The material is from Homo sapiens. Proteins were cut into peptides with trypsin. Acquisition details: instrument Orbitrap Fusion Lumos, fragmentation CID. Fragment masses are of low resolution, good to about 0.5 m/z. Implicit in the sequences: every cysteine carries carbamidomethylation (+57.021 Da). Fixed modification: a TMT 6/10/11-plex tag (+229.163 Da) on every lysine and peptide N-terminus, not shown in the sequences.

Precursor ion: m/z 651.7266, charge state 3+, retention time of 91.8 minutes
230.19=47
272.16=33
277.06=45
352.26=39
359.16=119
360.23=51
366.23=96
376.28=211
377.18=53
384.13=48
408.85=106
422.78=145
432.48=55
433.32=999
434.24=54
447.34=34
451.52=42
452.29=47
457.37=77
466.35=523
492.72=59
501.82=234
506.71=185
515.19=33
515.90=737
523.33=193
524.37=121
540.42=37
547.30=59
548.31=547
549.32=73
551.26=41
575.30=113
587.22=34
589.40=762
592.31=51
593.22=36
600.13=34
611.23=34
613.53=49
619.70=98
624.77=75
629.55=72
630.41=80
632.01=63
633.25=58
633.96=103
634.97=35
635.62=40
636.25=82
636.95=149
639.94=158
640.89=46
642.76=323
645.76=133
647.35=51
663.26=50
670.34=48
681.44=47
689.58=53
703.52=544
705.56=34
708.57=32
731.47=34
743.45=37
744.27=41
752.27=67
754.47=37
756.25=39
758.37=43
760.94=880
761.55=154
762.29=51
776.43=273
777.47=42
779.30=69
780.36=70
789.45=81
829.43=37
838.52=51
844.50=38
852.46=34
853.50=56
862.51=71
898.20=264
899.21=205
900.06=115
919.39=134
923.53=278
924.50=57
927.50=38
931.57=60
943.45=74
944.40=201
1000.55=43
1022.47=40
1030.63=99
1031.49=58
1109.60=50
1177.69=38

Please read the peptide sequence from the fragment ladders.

In neutral form, the 3+ precursor at m/z 651.7266 has a mass of 1952.158 Da.

We read the y series from the C-terminus, starting from water plus a proton (19.018):
y1 376.28: +357.26 = K(+229.16)
y2 433.32: +57.04 = G
y3 548.31: +114.99 = D
y4 647.35: +99.04 = V
y5 776.43: +129.08 = E
y6 923.53: +147.10 = F
y 1109.60: +186.07 = a mass that would fit W, or A + D, or E + G, or S + V
End of the y ladder to MH+: 843.57 = residues left unassigned

Start at 1.007 (a proton) and follow the b series from the N-terminus:
b 731.47: +730.46 = residues left unassigned
b 844.50: +113.03 = L/I
b 931.57: +87.07 = S
b 1030.63: +99.06 = V
b 1177.69: +147.06 = F

These steps get as far as (730.46 Da)LSVFEVDGK, leaving the gaps open. L = Leu or Ile.

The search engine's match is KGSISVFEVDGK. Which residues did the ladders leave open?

Gap 730.46 -> (+229.16)-K(+229.16)GS (730.474)
The peptide's calculated mass is 1952.155 Da.

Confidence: near certain
Fragment annotation:
- 433.32: y2
- 760.94: b10^2+
- 589.40: b7^2+
- 515.90: b6^2+
- 548.31: y3
- 703.52: a3 or b9^2+
- 466.35: b5^2+
- 923.53: y6
- 776.43: y5
- 376.28: y1
- 422.78: b4^2+
- 645.76: precursor-H2O^3+
- 359.16: y1-NH3
- 1030.63: b6
- 366.23: b3^2+
- 789.45: b11^2+
- 630.41: y4-NH3
- 549.32: y3 iso1
- 931.57: b5
- 1031.49: b6 iso1
- 924.50: y6 iso1
- 434.24: y2 iso1
- 377.18: y1 iso1
- 647.35: y4
- 1109.60: y8
- 777.47: y5 iso1
- 844.50: b4
- 1177.69: b7
- 731.47: b3